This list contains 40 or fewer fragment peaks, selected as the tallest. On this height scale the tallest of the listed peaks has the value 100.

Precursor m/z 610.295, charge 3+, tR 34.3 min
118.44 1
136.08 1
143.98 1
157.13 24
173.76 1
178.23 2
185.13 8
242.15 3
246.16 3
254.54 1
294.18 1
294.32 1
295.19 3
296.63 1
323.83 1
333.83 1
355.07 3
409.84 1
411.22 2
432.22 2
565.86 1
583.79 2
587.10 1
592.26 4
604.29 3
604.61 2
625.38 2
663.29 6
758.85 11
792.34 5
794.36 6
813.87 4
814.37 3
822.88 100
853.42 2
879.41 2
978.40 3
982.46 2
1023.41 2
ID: ALGAGRVPEGEEAC[+57.0215]GEAR, probability 0.99
Theoretical neutral mass: 1827.8534 Da
Share of listed intensity explained: 85%
Backbone bonds with an ion: 10 of 17
Neutral mass: 1827.863 Da
Matched peaks: y2 246.16 | y4 432.22 | y5 592.26 | y5 2+ 296.63 | y6 663.29 | y7 792.34 | y9 978.40 | y14 2+ 758.85 | y15 2+ 794.36 | y16 2+ 822.88 | b2 185.13 | b3 242.15 | b7 625.38 | b12 2+ 583.79 | y16-H2O 2+ 813.87 | y16-NH3 2+ 814.37 | a2 157.13 | parent-H2O 3+ 604.29

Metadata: Enzyme: trypsin. Note that the data were acquired on Orbitrap Fusion Lumos with HCD fragmentation.